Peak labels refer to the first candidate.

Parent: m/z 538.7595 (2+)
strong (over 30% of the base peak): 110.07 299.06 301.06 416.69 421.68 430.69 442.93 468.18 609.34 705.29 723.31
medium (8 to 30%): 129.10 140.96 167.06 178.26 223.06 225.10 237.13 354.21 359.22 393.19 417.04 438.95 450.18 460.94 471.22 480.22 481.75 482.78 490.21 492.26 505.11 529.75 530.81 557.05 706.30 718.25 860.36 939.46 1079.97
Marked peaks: y(3) +HVV 354.21; y(6) +PGT 609.34; y(9) +SQD 939.46; b(2) +HS 225.10; b(4) +QD 468.18; b(7) +PGT 723.31; b(8) +H 860.36; b(8)²⁺ 430.69; b(9)²⁺ +V 480.22; b(4)-H2O 450.18; b(7)-H2O 705.29; b(8)-H2O²⁺ 421.68; b(9)-H2O²⁺ 471.22; p-H2O²⁺ 529.75; internal HV 237.13; internal PGTH 393.19; internal PGTHV 492.26; imm. H 110.07
Peptide: HSQDPGTHVV 99%
Chemical formula: C45H69N15O16
Calculated monoisotopic mass: 1075.5047 Da
Backbone bonds with an ion: 6 of 9
Species: Homo sapiens
Residues the ladder does not order: Q3-D4, P5-T7

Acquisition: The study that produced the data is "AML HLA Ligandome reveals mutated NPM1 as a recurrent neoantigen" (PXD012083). Species sampled: Homo sapiens. Sample details: clinical group: acute myeloid leukemia; extract: HLA-bound peptides (immunoprecipitation). The experiment did not involve protease digestion of the sample. Note that fragmentation was by HCD.